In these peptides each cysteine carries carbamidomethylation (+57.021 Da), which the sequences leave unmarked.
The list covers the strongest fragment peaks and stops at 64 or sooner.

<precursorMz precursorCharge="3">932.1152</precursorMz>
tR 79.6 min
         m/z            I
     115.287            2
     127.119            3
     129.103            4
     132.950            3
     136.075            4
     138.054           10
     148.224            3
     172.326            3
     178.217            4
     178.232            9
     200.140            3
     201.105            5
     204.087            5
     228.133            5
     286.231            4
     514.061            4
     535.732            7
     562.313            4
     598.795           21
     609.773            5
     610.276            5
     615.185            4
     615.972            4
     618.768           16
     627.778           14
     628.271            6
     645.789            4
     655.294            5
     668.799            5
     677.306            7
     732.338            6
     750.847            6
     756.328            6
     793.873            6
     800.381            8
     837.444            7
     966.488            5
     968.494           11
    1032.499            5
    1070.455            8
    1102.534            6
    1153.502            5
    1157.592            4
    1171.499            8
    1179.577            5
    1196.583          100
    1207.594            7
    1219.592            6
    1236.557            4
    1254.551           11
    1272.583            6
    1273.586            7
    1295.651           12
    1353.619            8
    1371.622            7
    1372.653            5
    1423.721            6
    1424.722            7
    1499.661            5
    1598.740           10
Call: EENFHVNEATTVQVPMMFQSNTIK (prob. 90%)
Mods: none | Chemical formula: C121H188N32O40S2 | Theoretical neutral mass: 2793.3102 Da | Precursor error: +4.9 ppm | Matched intensity: 61% | Bond coverage: 9 of 23 | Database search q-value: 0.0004
Peak annotations: 1196.583 is y10 | 598.795 is y10^2+ | 627.778 is b11-H2O^2+ | 1295.651 is y11 | 968.494 is y8 | 1254.551 is b11-H2O | 1598.740 is b14 | 1353.619 is b12-H2O | 1171.499 is b10 | 1070.455 is b9 | 677.306 is b12-H2O^2+ | 837.444 is y7 | 535.732 is b9^2+ | 1371.622 is b12 | 1424.722 is y12 iso1 | 756.328 is b6 | 1423.721 is y12 | 628.271 is b11-NH3^2+ | 228.133 is int. VQ | 1499.661 is b13 | 1153.502 is b10-H2O | 1179.577 is y10-NH3 | 562.313 is y5 | 129.103 is y1-H2O | 200.140 is int. VQ-CO

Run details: The digestion used trypsin. Instrument: Orbitrap Fusion Lumos; fragmentation: HCD.